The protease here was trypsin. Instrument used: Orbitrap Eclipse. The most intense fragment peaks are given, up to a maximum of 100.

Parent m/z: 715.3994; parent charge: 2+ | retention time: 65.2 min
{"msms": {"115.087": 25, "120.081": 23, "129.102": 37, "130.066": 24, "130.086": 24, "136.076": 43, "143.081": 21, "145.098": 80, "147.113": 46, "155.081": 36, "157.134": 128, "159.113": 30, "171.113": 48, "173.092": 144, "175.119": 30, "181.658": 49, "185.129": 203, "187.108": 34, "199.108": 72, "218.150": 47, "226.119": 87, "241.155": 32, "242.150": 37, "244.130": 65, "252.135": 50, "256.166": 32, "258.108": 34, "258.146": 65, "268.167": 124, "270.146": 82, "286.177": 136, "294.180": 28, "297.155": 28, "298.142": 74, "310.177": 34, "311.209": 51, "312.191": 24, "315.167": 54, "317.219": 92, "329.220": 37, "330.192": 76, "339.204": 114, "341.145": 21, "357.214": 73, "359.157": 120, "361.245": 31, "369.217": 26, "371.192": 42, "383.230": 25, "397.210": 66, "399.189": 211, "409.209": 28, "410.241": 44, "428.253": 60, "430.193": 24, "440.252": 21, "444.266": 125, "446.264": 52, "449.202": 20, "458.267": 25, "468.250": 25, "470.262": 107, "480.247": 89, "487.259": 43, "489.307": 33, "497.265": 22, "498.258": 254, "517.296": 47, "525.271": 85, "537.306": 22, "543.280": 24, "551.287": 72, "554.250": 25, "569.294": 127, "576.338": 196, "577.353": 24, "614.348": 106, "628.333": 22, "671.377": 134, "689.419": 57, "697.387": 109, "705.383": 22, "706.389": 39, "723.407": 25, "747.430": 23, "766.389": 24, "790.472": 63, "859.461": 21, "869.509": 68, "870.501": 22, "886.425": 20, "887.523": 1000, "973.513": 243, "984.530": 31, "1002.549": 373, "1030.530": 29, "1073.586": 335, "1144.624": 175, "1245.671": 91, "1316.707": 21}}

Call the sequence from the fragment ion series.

Neutral precursor mass: 1428.784 Da, from m/z 715.3994 at charge 2+.

Stepping through the y ions from the C-terminus, beginning from water plus a proton (19.018):
y1 147.113: +128.095 = K
y3 361.245: +214.132 = possibly L/I + T (order not shown)
y4 489.307: +128.062 = Q
y5 576.338: +87.031 = S
y6 689.419: +113.081 = L/I
y7 790.472: +101.053 = T
y8 887.523: +97.051 = P
y9 1002.549: +115.026 = D
y10 1073.586: +71.037 = A
y11 1144.624: +71.038 = A
y12 1245.671: +101.047 = T
y13 1316.707: +71.036 = A
Last y ion to whole peptide (MH+): 113.08 = L/I

b ladder as read from the N-terminus, with a proton (1.007) as the base:
b2 185.129: +184.122 = possibly A + L/I (order not shown)
b3 286.177: +101.048 = T
b4 357.214: +71.037 = A
b5 428.253: +71.039 = A
b6 543.280: +115.027 = D

So far the sequence reads LATAADPTLSQ(214.132 Da)K, with masses in place of the unread parts. L = Leu or Ile.

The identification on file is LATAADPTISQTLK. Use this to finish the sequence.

TL weighs 214.132, for the gap of 214.132.
Its calculated mass is 1428.782 Da, and the precursor gives 1428.784.

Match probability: 0.99
Annotation:
int(AA-CO) 115.087
y1-H2O 129.102
y1-NH3 130.086
int(AA) 143.081
int(AT-CO) 145.098
y1 147.113
int(AT-H2O) 155.081
a2 157.134
int(PT-CO) 171.113
int(AT) 173.092
b2 185.129
int(PT) 199.108
int(ATA-H2O) 226.119
int(ATA) 244.130
int(AAD) 258.108
b3-H2O 268.167
b3 286.177
int(PTI-H2O) 294.180
int(PTI) 312.191
int(ATAA) 315.167
a4 329.220
b4-H2O 339.204
b4 357.214
int(TAAD) 359.157
y3 361.245
b5-H2O 410.241
b5 428.253
y8++ 444.266
y4 489.307
b6-H2O 525.271
b6 543.280
y5 576.338
int(PTISQT) 628.333
y6 689.419
precursor-H2O++ 706.389
y7 790.472
y8-H2O 869.509
y8-NH3 870.501
y8 887.523
y9 1002.549
y10 1073.586
y11 1144.624
y12 1245.671
y13 1316.707